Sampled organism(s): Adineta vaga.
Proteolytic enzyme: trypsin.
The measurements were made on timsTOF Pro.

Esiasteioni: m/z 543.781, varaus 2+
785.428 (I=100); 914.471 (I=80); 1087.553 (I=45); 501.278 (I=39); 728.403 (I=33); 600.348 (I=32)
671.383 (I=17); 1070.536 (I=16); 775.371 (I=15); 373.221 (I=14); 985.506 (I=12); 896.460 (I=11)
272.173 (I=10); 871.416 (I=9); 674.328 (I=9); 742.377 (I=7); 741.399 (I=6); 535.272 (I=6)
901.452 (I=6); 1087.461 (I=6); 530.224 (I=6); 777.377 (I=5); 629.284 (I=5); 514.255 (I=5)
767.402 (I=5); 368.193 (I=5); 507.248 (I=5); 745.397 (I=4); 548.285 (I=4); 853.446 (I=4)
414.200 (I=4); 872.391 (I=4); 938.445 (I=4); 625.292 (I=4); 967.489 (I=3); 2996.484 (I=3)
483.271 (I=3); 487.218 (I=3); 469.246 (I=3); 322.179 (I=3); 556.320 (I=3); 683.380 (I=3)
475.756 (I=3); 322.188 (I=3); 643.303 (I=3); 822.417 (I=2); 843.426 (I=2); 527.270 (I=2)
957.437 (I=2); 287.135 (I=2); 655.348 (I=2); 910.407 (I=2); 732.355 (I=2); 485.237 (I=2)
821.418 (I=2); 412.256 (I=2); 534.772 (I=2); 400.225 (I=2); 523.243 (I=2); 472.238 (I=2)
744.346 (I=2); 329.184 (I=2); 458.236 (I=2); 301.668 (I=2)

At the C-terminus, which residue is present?
Residue: arginine (R).

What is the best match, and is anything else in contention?
TAEGGAVQTPR
Estimated confidence: 99%

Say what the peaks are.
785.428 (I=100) [y8]; 914.471 (I=80) [y9]; 1087.553 (I=45) [n/a]; 501.278 (I=39) [y4]; 728.403 (I=33) [y7]; 600.348 (I=32) [y5]
671.383 (I=17) [y6]; 1070.536 (I=16) [n/a]; 775.371 (I=15) [n/a]; 373.221 (I=14) [y3]; 985.506 (I=12) [y10]; 896.460 (I=11) [y9-18]
272.173 (I=10) [y2]; 871.416 (I=9) [n/a]; 674.328 (I=9) [n/a]; 742.377 (I=7) [n/a]; 741.399 (I=6) [n/a]; 535.272 (I=6) [prec-17(2+)]
901.452 (I=6) [n/a]; 1087.461 (I=6) [n/a]; 530.224 (I=6) [n/a]; 777.377 (I=5) [n/a]; 629.284 (I=5) [n/a]; 514.255 (I=5) [n/a]
767.402 (I=5) [n/a]; 368.193 (I=5) [n/a]; 507.248 (I=5) [n/a]; 745.397 (I=4) [n/a]; 548.285 (I=4) [n/a]; 853.446 (I=4) [n/a]
414.200 (I=4) [n/a]; 872.391 (I=4) [n/a]; 938.445 (I=4) [n/a]; 625.292 (I=4) [n/a]; 967.489 (I=3) [y10-18]; 2996.484 (I=3) [n/a]
483.271 (I=3) [y4-18]; 487.218 (I=3) [b6]; 469.246 (I=3) [n/a]; 322.179 (I=3) [n/a]; 556.320 (I=3) [n/a]; 683.380 (I=3) [n/a]
475.756 (I=3) [n/a]; 322.188 (I=3) [n/a]; 643.303 (I=3) [n/a]; 822.417 (I=2) [n/a]; 843.426 (I=2) [n/a]; 527.270 (I=2) [n/a]
957.437 (I=2) [n/a]; 287.135 (I=2) [n/a]; 655.348 (I=2) [n/a]; 910.407 (I=2) [n/a]; 732.355 (I=2) [n/a]; 485.237 (I=2) [n/a]
821.418 (I=2) [n/a]; 412.256 (I=2) [n/a]; 534.772 (I=2) [prec-18(2+)]; 400.225 (I=2) [n/a]; 523.243 (I=2) [n/a]; 472.238 (I=2) [n/a]
744.346 (I=2) [n/a]; 329.184 (I=2) [int(VQT)]; 458.236 (I=2) [n/a]; 301.668 (I=2) [n/a]

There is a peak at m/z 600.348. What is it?
m/z 600.348 is identified as y5, representing the last 5 residues (VQTPR), charge 1+.

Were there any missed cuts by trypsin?
No site was missed.

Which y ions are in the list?
y2, y3, y4, y5, y6, y7, y8, y9 and y10.